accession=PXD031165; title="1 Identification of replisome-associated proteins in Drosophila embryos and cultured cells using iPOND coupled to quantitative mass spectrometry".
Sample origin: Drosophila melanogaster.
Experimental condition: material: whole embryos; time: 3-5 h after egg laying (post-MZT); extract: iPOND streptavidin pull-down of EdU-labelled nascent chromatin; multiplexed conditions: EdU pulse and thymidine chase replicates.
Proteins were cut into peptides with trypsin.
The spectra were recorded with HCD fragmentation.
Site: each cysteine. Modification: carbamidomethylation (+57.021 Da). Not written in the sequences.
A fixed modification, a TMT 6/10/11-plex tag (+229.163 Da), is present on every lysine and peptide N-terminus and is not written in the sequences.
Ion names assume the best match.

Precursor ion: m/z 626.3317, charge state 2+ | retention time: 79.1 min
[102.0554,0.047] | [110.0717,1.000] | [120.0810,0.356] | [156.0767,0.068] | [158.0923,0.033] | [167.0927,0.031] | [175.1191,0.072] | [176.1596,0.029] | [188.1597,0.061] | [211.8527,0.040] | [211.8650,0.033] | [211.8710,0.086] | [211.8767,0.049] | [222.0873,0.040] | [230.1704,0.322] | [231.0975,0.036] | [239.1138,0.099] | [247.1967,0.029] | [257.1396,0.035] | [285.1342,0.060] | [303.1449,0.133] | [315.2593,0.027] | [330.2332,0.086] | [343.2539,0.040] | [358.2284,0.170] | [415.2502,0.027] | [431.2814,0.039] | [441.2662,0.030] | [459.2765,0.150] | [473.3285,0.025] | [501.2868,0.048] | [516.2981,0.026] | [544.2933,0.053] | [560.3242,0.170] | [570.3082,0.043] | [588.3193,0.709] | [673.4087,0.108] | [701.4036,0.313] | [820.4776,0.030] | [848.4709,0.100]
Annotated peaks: y2 at 303.1449, b1 at 358.2284, b2 at 459.2765, b3 at 588.3193, b4 at 701.4036, b5 at 848.4709, y2-H2O at 285.1342, b2-H2O at 441.2662, b3-H2O at 570.3082, a1 at 330.2332, a2 at 431.2814, a3 at 560.3242, a4 at 673.4087, a5 at 820.4776, int(TE) at 231.0975, int(TH) at 239.1138, immonium E at 102.0554, immonium H at 110.0717, immonium F at 120.0810, whole tag at 230.1704
Top candidate: QTEIFTHF
Confidence: high
Calculated mass: 1250.6498 Da
Share of listed intensity explained: 82%
Bonds covered: 6 of 7
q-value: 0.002
Protein match: Chromatin-remodeling complex ATPase chain Iswi (Iswi, Q24368)
Protein positions: 53-60
Organism: Drosophila melanogaster